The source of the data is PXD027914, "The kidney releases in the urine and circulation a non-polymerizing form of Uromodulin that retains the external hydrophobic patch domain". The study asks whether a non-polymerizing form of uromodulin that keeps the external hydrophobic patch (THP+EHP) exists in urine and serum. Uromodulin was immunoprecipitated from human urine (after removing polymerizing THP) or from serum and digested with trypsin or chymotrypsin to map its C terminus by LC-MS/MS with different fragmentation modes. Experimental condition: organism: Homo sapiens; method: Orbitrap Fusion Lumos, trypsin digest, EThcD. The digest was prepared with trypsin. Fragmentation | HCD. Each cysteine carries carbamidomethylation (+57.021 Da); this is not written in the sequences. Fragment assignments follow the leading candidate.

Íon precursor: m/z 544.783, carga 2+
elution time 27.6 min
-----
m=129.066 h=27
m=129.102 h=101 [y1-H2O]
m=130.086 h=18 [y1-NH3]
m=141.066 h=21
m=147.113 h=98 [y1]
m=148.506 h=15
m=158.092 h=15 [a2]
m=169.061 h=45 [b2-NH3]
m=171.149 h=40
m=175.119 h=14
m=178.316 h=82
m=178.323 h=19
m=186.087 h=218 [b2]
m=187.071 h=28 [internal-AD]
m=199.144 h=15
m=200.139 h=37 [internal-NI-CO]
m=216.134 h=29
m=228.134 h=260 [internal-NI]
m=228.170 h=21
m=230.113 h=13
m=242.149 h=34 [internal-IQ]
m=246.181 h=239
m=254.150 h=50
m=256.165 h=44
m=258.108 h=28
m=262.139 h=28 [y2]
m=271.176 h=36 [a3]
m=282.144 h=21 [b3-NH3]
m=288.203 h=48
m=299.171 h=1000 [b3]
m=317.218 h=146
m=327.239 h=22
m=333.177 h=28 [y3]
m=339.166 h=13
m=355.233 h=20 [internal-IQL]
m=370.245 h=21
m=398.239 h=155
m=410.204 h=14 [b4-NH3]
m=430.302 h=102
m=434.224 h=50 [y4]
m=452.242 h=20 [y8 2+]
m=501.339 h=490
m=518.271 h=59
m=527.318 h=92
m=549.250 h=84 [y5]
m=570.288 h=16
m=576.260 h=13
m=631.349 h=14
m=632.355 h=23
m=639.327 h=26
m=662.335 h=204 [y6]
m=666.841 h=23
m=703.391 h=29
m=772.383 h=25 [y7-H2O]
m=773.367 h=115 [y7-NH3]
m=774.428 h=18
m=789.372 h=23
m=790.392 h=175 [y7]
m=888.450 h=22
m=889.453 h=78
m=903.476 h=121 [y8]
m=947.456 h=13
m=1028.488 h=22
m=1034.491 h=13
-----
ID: ANIQLDTADK (99%)
Modifications: none
Elemental formula: C45H77N13O18
Share of listed intensity explained: 57%
Backbone bonds with an ion: 8 of 9
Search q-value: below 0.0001
Observed mass: 1087.551 Da
Stretches of unproven order: A1-N2